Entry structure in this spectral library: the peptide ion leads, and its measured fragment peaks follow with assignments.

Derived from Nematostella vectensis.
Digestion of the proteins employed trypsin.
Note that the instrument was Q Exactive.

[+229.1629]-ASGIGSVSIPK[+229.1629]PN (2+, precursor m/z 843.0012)
[
- 110.071 | 114
- 136.075 | 40
- 140.047 | 179
- 158.136 | 52
- 164.046 | 38
- 168.065 | 45
- 175.118 | 71
- 176.159 | 164
- 188.159 | 74
- 230.113 | 128 y2+
- 230.169 | 1000 cleaved tag
- 248.180 | 69
- 273.211 | 117 a1+
- 298.187 | 52
- 301.206 | 266 b1+
- 307.104 | 45
- 345.196 | 39
- 360.244 | 39 a2+
- 376.274 | 83
- 386.259 | 380
- 388.238 | 158 b2+
- 427.322 | 62 internal PK[+229.1629]-CO
- 445.260 | 216 b3+
- 455.316 | 326 internal PK[+229.1629]
- 473.327 | 39
- 527.295 | 42
- 530.348 | 159 a4+
- 558.343 | 229 b4+
- 587.370 | 47 y3+
- 615.363 | 88 b5+
- 655.432 | 66 internal SIPK[+229.1629]
- 667.395 | 279 y4-NH3+
- 674.399 | 42
- 684.422 | 921 y4+
- 719.444 | 41 b11-H2O++
- 773.471 | 64 a7+
- 783.453 | 47 b7-H2O+
- 785.979 | 69
- 797.506 | 52 y5+
- 801.463 | 233 b7+
- 825.482 | 49
- 833.994 | 89 prec-H2O++
- 867.504 | 48 y6-NH3+
- 870.485 | 182 b8-H2O+
- 884.536 | 87 y6+
- 888.495 | 596 b8+
- 898.549 | 49
- 973.584 | 125 a9+
- 983.567 | 311 b9-H2O+
- 1001.579 | 374 b9+
- 1110.634 | 57 y9-NH3+
- 1115.653 | 68
- 1127.655 | 64 y9+
- 1270.760 | 41
- 1297.763 | 44 y11+
- 1298.761 | 134
- 1384.793 | 45 y12+
- 1403.784 | 190
- 1427.893 | 292 a11+
- 1455.888 | 999 b11+
- 1509.849 | 67
- 1526.874 | 47
- 1527.872 | 170
- 1667.966 | 950
]
How sure: 99%

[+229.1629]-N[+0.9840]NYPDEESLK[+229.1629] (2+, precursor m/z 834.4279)
[
- 100.103 | 35
- 101.071 | 44
- 102.055 | 33 imm E
- 110.071 | 40
- 136.075 | 32 imm Y
- 138.054 | 76
- 140.046 | 207
- 150.055 | 30
- 156.120 | 32
- 158.136 | 47
- 168.065 | 71
- 171.076 | 36
- 175.118 | 115
- 175.156 | 48
- 176.159 | 169
- 188.159 | 101
- 204.086 | 46
- 230.169 | 958 cleaved tag
- 247.197 | 29
- 248.180 | 340
- 266.078 | 67
- 273.211 | 147
- 307.104 | 61
- 325.114 | 46
- 345.196 | 1000 b1+
- 345.218 | 32
- 355.193 | 40
- 376.274 | 384 y1+
- 416.224 | 32
- 459.238 | 186 b2+
- 471.171 | 38 internal PDEE
- 473.254 | 69
- 473.326 | 29
- 476.637 | 54
- 489.358 | 80 y2+
- 530.278 | 32
- 576.390 | 101 y3+
- 594.304 | 153 a3+
- 612.344 | 57
- 615.364 | 28
- 622.301 | 119 b3+
- 643.360 | 63
- 673.141 | 34
- 705.430 | 51 y4+
- 744.367 | 40
- 802.970 | 43
- 912.404 | 47
- 1046.550 | 185 y7+
- 1092.458 | 29 b7+
- 1137.720 | 34
- 1151.709 | 58
- 1179.616 | 32
- 1196.575 | 31
- 1209.610 | 28 y8+
- 1210.618 | 68
- 1306.637 | 38 y9-NH3+
- 1323.656 | 117 y9+
- 1324.661 | 258
- 1439.676 | 50
- 1492.709 | 37
- 1510.723 | 156
- 1511.721 | 346
- 1513.735 | 30
- 1650.835 | 96
]
How sure: 99%

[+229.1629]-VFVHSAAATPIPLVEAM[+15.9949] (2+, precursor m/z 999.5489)
[
- 110.071 | 260 imm H
- 120.081 | 169 imm F
- 133.042 | 57
- 136.075 | 171
- 138.055 | 99
- 140.047 | 132
- 158.136 | 77
- 166.053 | 398 y1+
- 168.065 | 80
- 173.092 | 118 y2-CH4SO+
- 175.118 | 155
- 176.159 | 97
- 183.149 | 371 internal PI-CO
- 188.159 | 88
- 201.123 | 63 internal VE-CO
- 211.144 | 681 internal PI
- 229.118 | 107 internal VE
- 229.166 | 60
- 230.170 | 1000 cleaved tag
- 237.090 | 297 y2+
- 248.180 | 190
- 273.211 | 62
- 284.122 | 52
- 289.207 | 50
- 300.154 | 76 internal VEA
- 301.207 | 58
- 301.243 | 83 a1+
- 310.212 | 284 internal PLV
- 329.237 | 165 b1+
- 331.217 | 55
- 348.121 | 131 y3-H2O+
- 356.720 | 55
- 369.210 | 58
- 376.275 | 286
- 391.230 | 79
- 421.280 | 51 internal PIPL
- 439.254 | 164 internal PLVE
- 465.202 | 62 y4+
- 476.305 | 176 b2+
- 510.292 | 122 internal PLVEA
- 547.379 | 56 a3+
- 556.336 | 69
- 575.374 | 270 b3+
- 583.829 | 49
- 647.409 | 46
- 648.885 | 89
- 661.404 | 64
- 662.882 | 69
- 675.337 | 118 y6+
- 711.407 | 74
- 712.433 | 217 b4+
- 799.466 | 214 b5+
- 833.472 | 128
- 852.490 | 151 b6-H2O+
- 870.501 | 244 b6+
- 941.539 | 434 b7+
- 968.063 | 74
- 1012.577 | 333 b8+
- 1069.597 | 164
- 1095.611 | 500 b9-H2O+
- 1113.620 | 271 b9+
- 1210.675 | 97 b10+
- 1324.761 | 122
- 1564.883 | 79
]
How sure: 99%

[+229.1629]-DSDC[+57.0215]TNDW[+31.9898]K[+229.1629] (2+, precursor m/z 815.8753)
[
- 100.103 | 44
- 140.047 | 30
- 158.136 | 69
- 171.076 | 37
- 174.054 | 21
- 176.159 | 178
- 188.159 | 118
- 229.166 | 22
- 230.169 | 1000 cleaved tag
- 247.196 | 36
- 273.211 | 85
- 313.242 | 21
- 345.196 | 359 b1+
- 376.275 | 186 y1+
- 404.233 | 73 a2+
- 432.228 | 93 b2+
- 437.215 | 27
- 449.255 | 31
- 475.270 | 50
- 529.245 | 22 b3-H2O+
- 547.255 | 633 b3+
- 577.317 | 350 y2-NH3+
- 594.343 | 548 y2+
- 679.290 | 66 a4+
- 707.285 | 123 b4+
- 709.370 | 105 y3+
- 729.444 | 28
- 770.367 | 48
- 780.337 | 52 a5+
- 793.861 | 67
- 801.874 | 34
- 806.388 | 27 y4-NH3+
- 808.333 | 88 b5+
- 823.412 | 109 y4+
- 825.359 | 36
- 894.379 | 29 a6+
- 922.374 | 98 b6+
- 924.460 | 84 y5+
- 927.361 | 35
- 939.402 | 22
- 965.417 | 29
- 1019.390 | 29 b7-H2O+
- 1036.411 | 28
- 1037.401 | 459 b7+
- 1054.428 | 127
- 1067.461 | 32 y6-NH3+
- 1084.490 | 250 y6+
- 1199.517 | 60 y7+
- 1227.480 | 36 a8+
- 1255.471 | 72 b8+
- 1273.479 | 119
- 1286.549 | 179 y8+
- 1316.476 | 29
- 1401.574 | 114
- 1429.584 | 27
- 1437.579 | 21
- 1443.583 | 20
- 1454.603 | 37
- 1455.590 | 205
- 1472.607 | 315
- 1472.879 | 102
- 1473.610 | 815
- 1584.725 | 31
- 1612.710 | 140
]
How sure: 90%

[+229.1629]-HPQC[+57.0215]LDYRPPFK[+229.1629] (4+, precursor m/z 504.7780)
[
- 101.071 | 44 imm Q
- 110.071 | 70 imm H
- 112.087 | 47 imm R-NH3
- 113.071 | 32
- 115.086 | 273
- 133.043 | 94 imm C(cam)
- 136.075 | 77 imm Y
- 175.118 | 40
- 176.159 | 284
- 188.159 | 53
- 198.123 | 95 internal PQ-CO
- 226.118 | 240 internal PQ
- 229.165 | 35
- 230.169 | 838 cleaved tag
- 246.126 | 62
- 248.180 | 165
- 303.144 | 152
- 315.258 | 31
- 320.170 | 99 internal YR
- 339.233 | 422 a1+
- 343.253 | 143
- 366.225 | 40
- 367.228 | 1000 b1+
- 376.274 | 88 y1+
- 386.147 | 56 internal PQC[+57.0215]
- 389.147 | 48 internal C[+57.0215]LD
- 435.197 | 30 internal DYR
- 456.336 | 240
- 464.280 | 43 b2+
- 481.306 | 365
- 518.307 | 38
- 523.342 | 54 y2+
- 555.404 | 101
- 560.320 | 30
- 564.343 | 189 a3+
- 592.338 | 226 b3+
- 620.394 | 162 y3+
- 661.358 | 57
- 707.346 | 39
- 708.308 | 37
- 717.446 | 518 y4+
- 724.373 | 71 a4+
- 742.412 | 29
- 752.368 | 83 b4+
- 767.900 | 31 y10-H2O++
- 851.421 | 63
- 855.496 | 87
- 873.547 | 49 y5+
- 878.484 | 40
- 879.481 | 89
- 970.523 | 39
- 980.478 | 57 b6+
- 1036.610 | 867 y6+
- 1151.636 | 234 y7+
- 1200.612 | 37
- 1264.720 | 156 y8+
- 1267.623 | 70
- 1358.681 | 35
- 1424.750 | 447 y9+
- 1442.722 | 32
- 1535.783 | 194 y10-NH3+
- 1552.807 | 126 y10+
- 1632.833 | 49 y11-NH3+
- 1648.845 | 34
]
How sure: 99%

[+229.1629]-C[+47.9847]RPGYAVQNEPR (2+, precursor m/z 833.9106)
[
- 112.087 | 87 imm R-NH3
- 115.086 | 29
- 138.054 | 107
- 140.047 | 77
- 140.081 | 37
- 157.108 | 34 y1-H2O+
- 158.135 | 37
- 168.065 | 37
- 175.118 | 189 y1+
- 176.159 | 45
- 188.159 | 43
- 204.086 | 37
- 212.138 | 35
- 230.169 | 282 cleaved tag
- 254.160 | 37 y2-H2O+
- 255.144 | 236 y2-NH3+
- 272.170 | 1000 y2+
- 273.211 | 226
- 380.179 | 102
- 398.189 | 51
- 401.212 | 34 y3+
- 413.706 | 49
- 427.704 | 54
- 438.265 | 156
- 455.292 | 37
- 463.222 | 81 b6++
- 495.241 | 62
- 498.229 | 36 y4-NH3+
- 509.269 | 56 a2+
- 515.255 | 70 y4+
- 520.237 | 309 b2-NH3+
- 537.263 | 282 b2+
- 626.285 | 28 y5-NH3+
- 643.313 | 134 y5+
- 742.381 | 79 y6+
- 784.409 | 84
- 809.378 | 30
- 813.418 | 109 y7+
- 837.371 | 37 b5-NH3+
- 854.399 | 98 b5+
- 859.390 | 51
- 897.443 | 36 a6+
- 908.411 | 33 b6-NH3+
- 925.436 | 135 b6+
- 976.484 | 38 y8+
- 996.512 | 84 a7+
- 1015.493 | 77 y9-H2O+
- 1024.505 | 152 b7+
- 1033.502 | 38 y9+
- 1112.539 | 32 y10-H2O+
- 1113.527 | 70 y10-NH3+
- 1130.555 | 862 y10+
- 1152.561 | 71 b8+
- 1266.603 | 77 b9+
- 1269.627 | 129 y11-NH3+
- 1286.655 | 316 y11+
- 1367.651 | 106 a10+
- 1395.647 | 192 b10+
- 1437.650 | 56
- 1491.664 | 39
- 1508.688 | 42
- 1509.682 | 403
- 1584.837 | 233
- 1648.806 | 41
]
How sure: 90%